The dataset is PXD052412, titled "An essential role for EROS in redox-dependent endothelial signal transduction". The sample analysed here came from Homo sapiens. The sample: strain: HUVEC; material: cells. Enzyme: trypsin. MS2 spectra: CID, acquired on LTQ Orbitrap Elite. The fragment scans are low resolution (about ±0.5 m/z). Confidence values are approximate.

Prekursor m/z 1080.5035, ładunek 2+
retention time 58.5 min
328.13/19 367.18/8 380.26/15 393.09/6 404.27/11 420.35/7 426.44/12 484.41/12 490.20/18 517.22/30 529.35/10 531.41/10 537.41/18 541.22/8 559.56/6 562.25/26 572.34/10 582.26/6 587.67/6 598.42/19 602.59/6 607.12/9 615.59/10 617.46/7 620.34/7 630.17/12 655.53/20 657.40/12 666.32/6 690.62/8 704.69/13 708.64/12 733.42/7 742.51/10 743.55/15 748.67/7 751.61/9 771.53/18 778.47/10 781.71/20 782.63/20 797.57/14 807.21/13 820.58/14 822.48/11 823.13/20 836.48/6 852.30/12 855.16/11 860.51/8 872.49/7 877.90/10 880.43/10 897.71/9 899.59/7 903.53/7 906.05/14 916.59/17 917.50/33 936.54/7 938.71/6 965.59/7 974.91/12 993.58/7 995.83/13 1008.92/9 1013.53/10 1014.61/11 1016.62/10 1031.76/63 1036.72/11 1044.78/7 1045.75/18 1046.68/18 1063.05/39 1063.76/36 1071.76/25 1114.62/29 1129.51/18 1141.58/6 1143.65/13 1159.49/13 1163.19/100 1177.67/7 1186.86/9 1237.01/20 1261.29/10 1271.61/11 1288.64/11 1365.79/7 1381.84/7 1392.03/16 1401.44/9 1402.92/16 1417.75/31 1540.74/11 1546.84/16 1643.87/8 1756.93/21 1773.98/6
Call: LEEELEEEQGNTELINDR - 99%
Mods: none
Formula: C88H142N24O39
Precursor mass error: +2.7 ppm
Intensity explained: 23%
Cleavages seen: 8 of 17
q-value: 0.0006
Protein match: Myosin-9 (MYH9, P35579)
Protein positions: 1734-1751
Protein's organism: Homo sapiens
Observed mass: 2158.992 Da
Cleavage: one end was not made by the enzyme
Order not fixed by the main ion series: L1-L5, G10-N11, T12-L14, N16-R18
What each peak is:
| m/z | ion |
|---|---|
| 404.27 | y3 |
| 517.22 | y4 |
| 742.51 | y6-NH3 |
| 743.55 | b6 |
| 860.51 | y7 |
| 872.49 | b7 |
| 1013.53 | y9-H2O |
| 1014.61 | y9-NH3 |
| 1031.76 | y9 |
| 1071.76 | precursor-H2O(2+) |
| 1129.51 | b9 |
| 1141.58 | y10-H2O |
| 1159.49 | y10 |
| 1271.61 | y11-NH3 |
| 1288.64 | y11 |
| 1417.75 | y12 |
| 1546.84 | y13 |
| 1643.87 | b14 |
| 1756.93 | b15 |